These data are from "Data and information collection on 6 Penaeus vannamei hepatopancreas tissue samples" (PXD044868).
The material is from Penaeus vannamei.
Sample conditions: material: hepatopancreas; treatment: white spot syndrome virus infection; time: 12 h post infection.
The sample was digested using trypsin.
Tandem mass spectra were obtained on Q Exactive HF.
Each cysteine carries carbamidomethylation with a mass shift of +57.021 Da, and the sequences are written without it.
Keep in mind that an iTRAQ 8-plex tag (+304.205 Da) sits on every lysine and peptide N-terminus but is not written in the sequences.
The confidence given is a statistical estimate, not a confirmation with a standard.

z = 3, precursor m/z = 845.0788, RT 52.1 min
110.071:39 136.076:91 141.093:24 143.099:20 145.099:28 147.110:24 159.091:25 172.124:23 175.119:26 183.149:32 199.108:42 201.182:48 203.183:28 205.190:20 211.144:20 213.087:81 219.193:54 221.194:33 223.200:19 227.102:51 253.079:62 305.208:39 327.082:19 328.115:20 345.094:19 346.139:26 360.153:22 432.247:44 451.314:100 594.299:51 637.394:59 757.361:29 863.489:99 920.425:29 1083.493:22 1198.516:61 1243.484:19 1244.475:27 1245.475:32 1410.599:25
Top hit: SSN(deam)YYYDPDFIPEWK - 0.95
Modifications: deamidation on N3
Molecular formula: C106[13C]14H165N23[15N]2O35
Mass error: -6.5 ppm
Intensity explained: 58%
Backbone bonds with an ion: 9 of 14
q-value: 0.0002
Source protein: Protein mesh (C7M84_003489, A0A423TMW9)
Position in protein: 824-838
Precursor neutral mass: 2532.215 Da
Ions assigned: 136.076 is imm(Y), 159.091 is imm(W), 183.149 is int IP-28, 199.108 is int PE-28, 211.144 is int IP, 213.087 is int DP, 227.102 is int PE, 360.153 is int PDF, 432.247 is y4^2, 451.314 is y1, 594.299 is b3, 637.394 is y2, 757.361 is b4, 863.489 is y4, 920.425 is b5, 1083.493 is b6, 1198.516 is b7, 1410.599 is b9